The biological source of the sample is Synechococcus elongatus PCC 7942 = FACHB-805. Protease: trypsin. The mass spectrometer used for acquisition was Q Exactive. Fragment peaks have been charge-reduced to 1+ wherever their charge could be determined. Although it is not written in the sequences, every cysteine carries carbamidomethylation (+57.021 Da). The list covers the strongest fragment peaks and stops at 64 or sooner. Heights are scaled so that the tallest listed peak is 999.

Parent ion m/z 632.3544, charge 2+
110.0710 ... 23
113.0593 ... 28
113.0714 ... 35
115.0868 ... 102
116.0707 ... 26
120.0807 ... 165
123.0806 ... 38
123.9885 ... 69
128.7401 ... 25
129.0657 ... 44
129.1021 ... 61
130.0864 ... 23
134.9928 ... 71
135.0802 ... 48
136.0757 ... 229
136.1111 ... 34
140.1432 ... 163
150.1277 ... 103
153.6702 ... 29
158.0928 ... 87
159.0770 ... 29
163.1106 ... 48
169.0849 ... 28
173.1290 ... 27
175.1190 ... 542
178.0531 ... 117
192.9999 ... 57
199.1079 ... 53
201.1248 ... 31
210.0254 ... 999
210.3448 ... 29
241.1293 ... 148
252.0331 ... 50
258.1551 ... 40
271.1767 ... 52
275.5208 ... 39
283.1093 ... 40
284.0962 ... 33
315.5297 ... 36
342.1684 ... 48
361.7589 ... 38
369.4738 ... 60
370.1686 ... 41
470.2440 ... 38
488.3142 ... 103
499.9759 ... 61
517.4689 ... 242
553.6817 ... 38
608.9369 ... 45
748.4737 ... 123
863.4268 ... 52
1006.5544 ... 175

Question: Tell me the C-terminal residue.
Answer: Arginine [R].

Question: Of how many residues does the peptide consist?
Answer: It has 10 residues.

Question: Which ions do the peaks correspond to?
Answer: Imm-F = 120.0807; y1-NH3 = 158.0928; y1 = 175.1190; b2-NH3 = 241.1293; b2 = 258.1551; y2-NH3 = 271.1767; b3-NH3 = 370.1686; y4 = 488.3142; y6 = 748.4737; b7 = 863.4268; y8 = 1006.5544

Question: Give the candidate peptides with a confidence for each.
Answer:
#1 TREEFLSLIR	very strong

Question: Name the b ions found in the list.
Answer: b2 and b7.

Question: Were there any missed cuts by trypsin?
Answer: No cut occurred after R2, so the count is 1.